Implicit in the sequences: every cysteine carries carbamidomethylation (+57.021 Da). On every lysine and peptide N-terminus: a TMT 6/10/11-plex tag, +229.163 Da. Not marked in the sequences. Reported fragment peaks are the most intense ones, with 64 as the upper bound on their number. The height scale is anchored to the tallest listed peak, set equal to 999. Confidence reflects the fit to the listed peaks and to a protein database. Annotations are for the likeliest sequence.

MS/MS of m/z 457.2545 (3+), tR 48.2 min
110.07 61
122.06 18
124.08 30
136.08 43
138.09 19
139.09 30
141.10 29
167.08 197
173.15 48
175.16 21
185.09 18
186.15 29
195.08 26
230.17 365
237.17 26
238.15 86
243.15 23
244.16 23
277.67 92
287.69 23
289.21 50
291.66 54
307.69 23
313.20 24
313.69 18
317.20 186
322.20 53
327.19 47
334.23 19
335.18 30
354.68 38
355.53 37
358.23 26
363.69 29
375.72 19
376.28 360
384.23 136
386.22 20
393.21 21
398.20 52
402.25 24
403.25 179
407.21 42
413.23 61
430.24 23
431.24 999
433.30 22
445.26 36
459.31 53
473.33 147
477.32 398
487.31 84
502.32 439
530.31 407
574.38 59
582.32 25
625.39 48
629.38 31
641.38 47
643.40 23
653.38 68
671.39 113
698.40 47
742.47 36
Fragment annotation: y1 (376.28); y2 (477.32); y3 (574.38); y3^2+ (287.69); b1 (317.20); b2 (431.24); b3 (530.31); b4 (629.38); y2-H2O (459.31); y4-H3PO4 (643.40); y4-H3PO4^2+ (322.20); y5-H3PO4 (742.47); b2-H2O (413.23); b5-H3PO4 (698.40); a1 (289.21); a2 (403.25); a3 (502.32); intact tag (230.17)
Possible sequences:
- SNVVS[Phospho]PTK (0.99)
PTMs: phosphorylation on S5
Calculated monoisotopic mass: 1368.7420 Da
Mass error: -0.2 ppm
Bonds covered: 7 of 7
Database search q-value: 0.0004
Source protein: La-related protein 4 (LARP4, Q71RC2)
Location: 643-650
Organism: Homo sapiens
Residues the ladder does not order: none

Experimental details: Source species: Homo sapiens. Sample details: strain: HuCCT1; material: biliary tract cancer cells; extract: IMAC phosphopeptide enrichment. The proteins were cleaved with trypsin. MS/MS acquired on Q Exactive.